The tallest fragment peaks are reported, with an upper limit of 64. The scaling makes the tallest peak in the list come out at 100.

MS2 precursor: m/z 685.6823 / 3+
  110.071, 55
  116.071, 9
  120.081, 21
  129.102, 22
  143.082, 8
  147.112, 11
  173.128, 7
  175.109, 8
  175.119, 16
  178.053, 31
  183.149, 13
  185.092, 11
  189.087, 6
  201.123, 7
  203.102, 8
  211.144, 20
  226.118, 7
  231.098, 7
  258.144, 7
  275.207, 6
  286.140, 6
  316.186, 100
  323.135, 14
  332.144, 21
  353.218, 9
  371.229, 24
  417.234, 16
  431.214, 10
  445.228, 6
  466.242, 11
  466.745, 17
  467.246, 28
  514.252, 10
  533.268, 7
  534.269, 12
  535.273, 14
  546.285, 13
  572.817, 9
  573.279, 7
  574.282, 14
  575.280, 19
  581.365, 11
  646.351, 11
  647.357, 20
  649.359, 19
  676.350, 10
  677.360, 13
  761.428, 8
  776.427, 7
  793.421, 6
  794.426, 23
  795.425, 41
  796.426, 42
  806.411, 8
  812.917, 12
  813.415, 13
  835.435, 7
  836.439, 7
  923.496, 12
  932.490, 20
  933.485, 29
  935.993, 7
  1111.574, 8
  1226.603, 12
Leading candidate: STELPSTIDSTFVESWKK
Chance of being right: 0.90
PTMs: none | Molecular formula: C92H143N21O32 | Error: +2.1 ppm | Bond coverage: 9 of 17 | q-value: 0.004 | Termini: one end was not made by the enzyme | Residues whose order the peaks leave open: S1-T2, E3-L4, P5-I8, S10-T11, E14-W16
Peak labels: y1 at 147.11, y2 at 275.21, y5 at 677.36, y6 at 776.43, y7 at 923.50, y9 at 1111.57, y10 at 1226.60, y14^2+ at 812.92, b2 at 189.09, b4 at 431.21, y1-H2O at 129.10, imm F at 120.08, y14^2+ isotope at 813.42

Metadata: Experimental condition: organism: Brassica napus; material: rapeseed protein isolate; extract: alkaline extraction, acid precipitation, soluble at pH 7.2, ultrafiltration 3 kDa. Protein digestion was performed with trypsin. The spectra come from Orbitrap Exploris 480, and fragmentation was by HCD.